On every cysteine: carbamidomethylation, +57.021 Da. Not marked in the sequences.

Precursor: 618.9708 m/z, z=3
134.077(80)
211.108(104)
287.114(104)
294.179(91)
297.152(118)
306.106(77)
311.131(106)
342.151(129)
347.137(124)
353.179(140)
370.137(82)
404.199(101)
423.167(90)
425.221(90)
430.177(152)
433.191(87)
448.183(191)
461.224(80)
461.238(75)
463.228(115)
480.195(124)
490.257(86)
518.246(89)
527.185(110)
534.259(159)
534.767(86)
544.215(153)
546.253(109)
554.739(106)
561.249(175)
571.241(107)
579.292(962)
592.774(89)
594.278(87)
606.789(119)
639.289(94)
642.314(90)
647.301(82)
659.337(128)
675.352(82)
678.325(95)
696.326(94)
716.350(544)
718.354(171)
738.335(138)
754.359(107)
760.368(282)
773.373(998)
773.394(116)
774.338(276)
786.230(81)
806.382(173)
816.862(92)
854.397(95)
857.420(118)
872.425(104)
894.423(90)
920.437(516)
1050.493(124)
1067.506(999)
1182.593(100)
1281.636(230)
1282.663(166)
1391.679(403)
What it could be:
1. INSMQTIFFGHGPMFK, very strong, 99%
Modifications: none
Chemical formula: C86H127N21O21S2
Precursor mass error: -2.8 ppm
Cleavages seen: 8 of 15
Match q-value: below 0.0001
Precursor neutral mass: 1853.891 Da
Stretches of unproven order: I1-Q5, T6-I7, G12-P13, F15-K16
Ion assignments:
- y2+, 294.179
- y3+, 425.221
- y5+, 579.292
- y6+, 716.350
- y7+, 773.373
- y8+, 920.437
- y9+, 1067.506
- y9++, 534.259
- y11+, 1281.636
- y12-H2O+, 1391.679
- b2-NH3+, 211.108
- b3-H2O+, 297.152
- FGH internal, 342.151
- SMQ internal, 347.137
- GPMF internal, 433.191
- SMQT internal, 448.183

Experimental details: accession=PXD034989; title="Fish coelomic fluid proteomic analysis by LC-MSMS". Digestion of the proteins employed trypsin. Spectra were acquired on timsTOF Pro.